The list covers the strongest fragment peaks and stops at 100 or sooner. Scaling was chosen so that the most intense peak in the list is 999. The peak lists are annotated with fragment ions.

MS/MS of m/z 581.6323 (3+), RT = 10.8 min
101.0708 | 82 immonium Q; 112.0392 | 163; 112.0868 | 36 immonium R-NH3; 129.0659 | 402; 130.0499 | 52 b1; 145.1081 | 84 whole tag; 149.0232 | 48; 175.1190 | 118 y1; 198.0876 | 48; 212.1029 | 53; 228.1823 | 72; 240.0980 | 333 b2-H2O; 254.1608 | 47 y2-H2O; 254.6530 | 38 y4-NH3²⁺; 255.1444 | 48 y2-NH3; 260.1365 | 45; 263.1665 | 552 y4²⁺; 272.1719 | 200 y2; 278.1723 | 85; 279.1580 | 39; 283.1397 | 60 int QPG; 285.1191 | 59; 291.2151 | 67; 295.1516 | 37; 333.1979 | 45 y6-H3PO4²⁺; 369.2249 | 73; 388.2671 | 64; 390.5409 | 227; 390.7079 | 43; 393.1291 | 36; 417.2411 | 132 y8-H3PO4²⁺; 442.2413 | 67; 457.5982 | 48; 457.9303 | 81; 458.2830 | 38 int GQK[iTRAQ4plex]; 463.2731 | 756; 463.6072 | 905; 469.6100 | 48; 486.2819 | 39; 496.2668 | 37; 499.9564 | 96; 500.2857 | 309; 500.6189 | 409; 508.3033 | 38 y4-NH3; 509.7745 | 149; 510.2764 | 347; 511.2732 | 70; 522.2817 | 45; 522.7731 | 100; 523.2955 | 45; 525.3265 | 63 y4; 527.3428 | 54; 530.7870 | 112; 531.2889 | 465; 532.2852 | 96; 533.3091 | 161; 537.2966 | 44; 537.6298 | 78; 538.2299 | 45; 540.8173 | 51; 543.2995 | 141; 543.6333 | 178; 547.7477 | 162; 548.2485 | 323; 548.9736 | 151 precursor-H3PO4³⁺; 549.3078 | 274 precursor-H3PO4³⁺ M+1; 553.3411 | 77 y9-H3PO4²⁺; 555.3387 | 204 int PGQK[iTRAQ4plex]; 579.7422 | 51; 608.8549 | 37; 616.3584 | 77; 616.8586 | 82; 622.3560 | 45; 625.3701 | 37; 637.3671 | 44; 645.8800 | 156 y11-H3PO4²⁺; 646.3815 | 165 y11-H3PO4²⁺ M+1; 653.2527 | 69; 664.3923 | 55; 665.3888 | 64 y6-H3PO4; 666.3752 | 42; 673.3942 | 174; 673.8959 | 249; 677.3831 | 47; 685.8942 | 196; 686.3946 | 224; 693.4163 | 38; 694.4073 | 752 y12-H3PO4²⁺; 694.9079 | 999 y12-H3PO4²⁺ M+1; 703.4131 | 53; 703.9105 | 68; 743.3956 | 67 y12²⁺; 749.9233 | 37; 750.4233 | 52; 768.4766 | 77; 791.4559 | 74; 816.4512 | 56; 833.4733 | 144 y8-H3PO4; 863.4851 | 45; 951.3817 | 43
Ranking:
  [Acetyl]-SQPGQK[iTRAQ4plex]PAAS[Phospho]PRPR - 0.99
Molecular formula: C68[13C]3H120N24[15N]O24P
Theoretical neutral mass: 1741.8747 Da
Precursor mass error: +0.2 ppm
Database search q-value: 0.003
Protein match: Isoform 5 of Calpastatin (CAST, P20810-5)
Organism: Homo sapiens
Measured neutral mass: 1741.875 Da

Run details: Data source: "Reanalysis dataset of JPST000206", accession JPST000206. The sample material stems from Homo sapiens. Experimental condition: strain: HCT116; material: cells; extract: IMAC phosphopeptide enrichment; itraq mix: metastatic clone (116, 117) and non-metastatic parent clone (114, 115). The digesting enzyme was trypsin. Instrument of acquisition: LTQ Orbitrap Velos.